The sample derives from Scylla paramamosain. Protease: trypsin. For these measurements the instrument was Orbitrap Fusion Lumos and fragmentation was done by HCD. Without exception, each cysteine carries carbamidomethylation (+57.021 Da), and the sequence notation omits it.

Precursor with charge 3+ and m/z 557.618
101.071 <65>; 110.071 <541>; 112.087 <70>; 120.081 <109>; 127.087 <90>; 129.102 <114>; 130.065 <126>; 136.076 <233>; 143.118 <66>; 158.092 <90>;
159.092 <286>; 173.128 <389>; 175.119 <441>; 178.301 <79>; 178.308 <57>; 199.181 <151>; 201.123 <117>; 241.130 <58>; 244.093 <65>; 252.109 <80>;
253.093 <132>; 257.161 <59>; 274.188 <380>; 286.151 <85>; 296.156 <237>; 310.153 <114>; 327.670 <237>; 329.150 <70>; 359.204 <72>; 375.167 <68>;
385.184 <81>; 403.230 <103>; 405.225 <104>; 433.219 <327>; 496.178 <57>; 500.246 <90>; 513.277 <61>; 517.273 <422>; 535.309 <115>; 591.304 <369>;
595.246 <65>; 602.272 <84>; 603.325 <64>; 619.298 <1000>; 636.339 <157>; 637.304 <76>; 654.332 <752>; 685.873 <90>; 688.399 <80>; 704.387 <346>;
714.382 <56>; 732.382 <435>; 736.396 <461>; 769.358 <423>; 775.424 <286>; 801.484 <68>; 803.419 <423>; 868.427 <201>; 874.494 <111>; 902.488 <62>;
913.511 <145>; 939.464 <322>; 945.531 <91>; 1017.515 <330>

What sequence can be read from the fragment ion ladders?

Precursor (3+) at m/z 557.618: neutral mass 1669.832 Da.

y series (read from the C-terminus; start 19.018, water plus a proton):
y1 175.119: +156.101 = R
y2 274.188: +99.069 = V
y3 403.230: +129.042 = E
y4 517.273: +114.043 = N
y5 654.332: +137.059 = H
y6 769.358: +115.026 = D
y7 868.427: +99.069 = V
y8 939.464: +71.037 = A
What is left from the last y ion to MH+: 731.38 = a gap, left open

With a proton (1.007) as the starting point, the b ladder from the N-terminus reads:
b2 286.151: +285.144 = perhaps E + R, or V + W (order unknown)
b3 433.219: +147.068 = F
b4 619.298: +186.079 = W
b5 732.382: +113.084 = L/I
b6 803.419: +71.037 = A
b7 902.488: +99.069 = V
b8 1017.515: +115.027 = D

From these steps alone: [285.144 Da]FWLAVDHNEVR. I and L are not distinguished.

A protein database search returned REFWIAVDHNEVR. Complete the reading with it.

RE accounts for the 285.144 gap (calc. 285.144).
Calculated mass 1669.832 Da; observed 1669.832 Da.

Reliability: 0.99
Fragment annotation: 175.119: y1, 274.188: y2, 403.230: y3, 517.273: y4, 654.332: y5, 327.670: y5(2+), 769.358: y6, 385.184: y6(2+), 868.427: y7, 939.464: y8, 286.151: b2, 433.219: b3, 619.298: b4, 310.153: b4(2+), 732.382: b5, 803.419: b6, 902.488: b7, 1017.515: b8, 158.092: y1-NH3, 257.161: y2-NH3, 500.246: y4-NH3, 637.304: y5-NH3, 602.272: b4-NH3, 405.225: a3, 591.304: a4, 704.387: a5, 775.424: a6, 874.494: a7, 244.093: internal NE, 252.109: internal HN, 253.093: internal DH, 496.178: internal DHNE, 110.071: immonium H, 112.087: immonium R-NH3, 120.081: immonium F, 159.092: immonium W